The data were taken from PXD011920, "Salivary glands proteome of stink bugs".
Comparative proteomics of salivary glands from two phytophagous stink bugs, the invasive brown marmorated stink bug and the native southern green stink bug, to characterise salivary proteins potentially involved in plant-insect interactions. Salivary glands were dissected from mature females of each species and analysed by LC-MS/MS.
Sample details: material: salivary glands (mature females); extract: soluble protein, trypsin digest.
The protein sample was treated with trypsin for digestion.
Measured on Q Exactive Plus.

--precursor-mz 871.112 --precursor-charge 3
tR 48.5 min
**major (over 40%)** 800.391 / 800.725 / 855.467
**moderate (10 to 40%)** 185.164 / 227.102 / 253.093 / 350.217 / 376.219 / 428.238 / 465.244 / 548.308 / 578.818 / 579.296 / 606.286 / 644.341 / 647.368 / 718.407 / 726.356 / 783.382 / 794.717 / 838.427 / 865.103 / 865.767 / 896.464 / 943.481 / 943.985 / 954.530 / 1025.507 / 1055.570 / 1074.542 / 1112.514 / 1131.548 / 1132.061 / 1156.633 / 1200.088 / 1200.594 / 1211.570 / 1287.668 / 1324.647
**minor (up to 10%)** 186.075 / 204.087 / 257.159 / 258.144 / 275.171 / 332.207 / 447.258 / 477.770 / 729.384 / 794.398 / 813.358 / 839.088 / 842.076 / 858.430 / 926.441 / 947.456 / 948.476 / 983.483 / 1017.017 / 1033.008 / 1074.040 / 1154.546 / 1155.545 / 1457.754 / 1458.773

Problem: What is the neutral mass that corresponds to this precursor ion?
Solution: It is 2610.314 Da, since (m/z − 1.00728) × 3 gives that value.

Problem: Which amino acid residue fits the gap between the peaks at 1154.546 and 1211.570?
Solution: Observed 57.024, residue mass 57.021, matched to glycine (G).

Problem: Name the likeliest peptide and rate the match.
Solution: VIHDNFGIEEGLMTTVHAVTATQK
Estimated probability: 99%
Next best: none found

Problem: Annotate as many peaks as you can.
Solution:
185.164: a(2)
253.093: int HD
257.159: y(2)-H2O
258.144: y(2)-NH3
275.171: y(2)
332.207: b(3)-H2O
350.217: b(3)
376.219: y(3)
428.238: y(8)++
447.258: y(4)
465.244: b(4)
477.770: y(9)++
548.308: y(5)
578.818: y(11)++
579.296: b(5)
606.286: b(11)++
644.341: y(12)++
647.368: y(6)
718.407: y(7)
726.356: b(6)
729.384: y(14)++
783.382: b(7)
800.391: y(22)+++
800.725: y(22)+++ iso1
838.427: y(8)-NH3
855.467: y(8)
858.430: y(16)++
865.103: parent-H2O+++
896.464: b(8)
943.481: y(18)++
943.985: y(18)++ iso1
947.456: b(17)++
954.530: y(9)
1017.017: y(19)++
1025.507: b(9)
1055.570: y(10)
1074.040: y(20)++
1074.542: b(20)-NH3++
1131.548: y(21)++
1154.546: b(10)
1156.633: y(11)
1200.088: y(22)++
1200.594: y(22)++ iso1
1211.570: b(11)
1287.668: y(12)
1324.647: b(12)
1457.754: y(14)